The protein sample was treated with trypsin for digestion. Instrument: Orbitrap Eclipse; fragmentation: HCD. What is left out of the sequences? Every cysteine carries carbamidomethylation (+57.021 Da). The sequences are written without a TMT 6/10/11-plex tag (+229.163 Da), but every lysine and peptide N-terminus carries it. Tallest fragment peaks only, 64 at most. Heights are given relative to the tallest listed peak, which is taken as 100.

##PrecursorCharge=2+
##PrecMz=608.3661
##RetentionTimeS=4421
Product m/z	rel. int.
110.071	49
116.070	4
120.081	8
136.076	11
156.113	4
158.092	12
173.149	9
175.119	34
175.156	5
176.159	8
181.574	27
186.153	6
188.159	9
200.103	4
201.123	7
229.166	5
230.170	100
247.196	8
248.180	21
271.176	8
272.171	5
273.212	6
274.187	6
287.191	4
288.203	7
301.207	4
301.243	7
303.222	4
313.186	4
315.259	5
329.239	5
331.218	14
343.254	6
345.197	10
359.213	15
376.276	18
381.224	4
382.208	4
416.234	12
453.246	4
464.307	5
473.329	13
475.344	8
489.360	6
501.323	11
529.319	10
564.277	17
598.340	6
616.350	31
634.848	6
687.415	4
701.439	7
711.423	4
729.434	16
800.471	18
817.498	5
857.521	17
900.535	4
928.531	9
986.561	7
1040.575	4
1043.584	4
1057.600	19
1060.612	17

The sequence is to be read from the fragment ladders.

The precursor has m/z 608.3661 and charge 2+, which gives a neutral mass of 1214.718 Da.

Take water plus a proton (19.018) as the start and read the y series from the C-terminus:
y1 175.119: +156.101 = R
y2 288.203: +113.084 = L/I
y? 687.415: +399.212 = an unresolved gap
y? 857.521: +170.106 = a gap that may be A + V, or G + L/I (this step gives no order)
Whole peptide (MH+) minus the last y ion: 358.20 = E with the terminal +229.16

In the b series, reading runs from the N-terminus and begins at a proton (1.007):
b1 359.213: +358.206 = E with the terminal +229.16
b2 416.234: +57.021 = G
b3 529.319: +113.085 = L/I
b4 616.350: +87.031 = S
b5 729.434: +113.084 = L/I
b6 800.471: +71.037 = A
b7 928.531: +128.060 = Q
MH+ - H2O - last b ion: 269.18 = a gap that may be L/I + R (this step gives no order)

This spectrum was matched to EGISIAQIR, which has a computed mass of 1214.719 Da. These steps cannot tell L from I.

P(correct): 99%
Ions assigned: cleaved tag = 230.170, y1 = 175.119, b4 = 616.350, b6 = 800.471, y8 = 857.521, b5 = 729.434, b1 = 359.213, a1 = 331.218, y1-NH3 = 158.092, b2 = 416.234, a3 = 501.323, b3 = 529.319, b7 = 928.531, y2-NH3 = 271.176, a5 = 701.439, y2 = 288.203, b4-H2O = 598.340, y6 = 687.415, IAQ internal = 313.186, b5-H2O = 711.423, a7 = 900.535